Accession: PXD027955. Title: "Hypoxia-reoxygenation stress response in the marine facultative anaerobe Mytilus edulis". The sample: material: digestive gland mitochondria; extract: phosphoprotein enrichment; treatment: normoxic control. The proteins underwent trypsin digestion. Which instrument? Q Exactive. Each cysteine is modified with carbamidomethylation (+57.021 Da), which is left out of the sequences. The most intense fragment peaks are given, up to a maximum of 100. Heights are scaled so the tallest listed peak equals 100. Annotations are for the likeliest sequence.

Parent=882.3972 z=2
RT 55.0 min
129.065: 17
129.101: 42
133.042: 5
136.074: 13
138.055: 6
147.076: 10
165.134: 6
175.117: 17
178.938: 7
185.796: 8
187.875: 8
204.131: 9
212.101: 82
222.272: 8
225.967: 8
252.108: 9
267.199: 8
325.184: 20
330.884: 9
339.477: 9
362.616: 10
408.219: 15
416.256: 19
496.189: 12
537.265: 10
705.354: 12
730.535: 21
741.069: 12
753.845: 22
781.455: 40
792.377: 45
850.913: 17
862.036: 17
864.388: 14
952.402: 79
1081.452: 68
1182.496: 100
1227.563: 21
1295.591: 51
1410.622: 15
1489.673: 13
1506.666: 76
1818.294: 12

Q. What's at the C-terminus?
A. Residue: arginine (R).

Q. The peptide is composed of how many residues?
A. 15 residues long.

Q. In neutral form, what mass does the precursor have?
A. Evaluating 2 × (m/z − 1.00728) gives 1762.780 Da.

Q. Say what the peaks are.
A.
133.042 C(cam) immonium
175.117 y1
212.101 internal-PN
325.184 internal-PNL
416.256 y3
705.354 y6
753.845 y13++
792.377 y7
952.402 y8
1081.452 y9
1182.496 y10
1295.591 y11
1489.673 y13-NH3
1506.666 y13

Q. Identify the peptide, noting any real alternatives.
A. EQPNLTECSSSDIQR - firm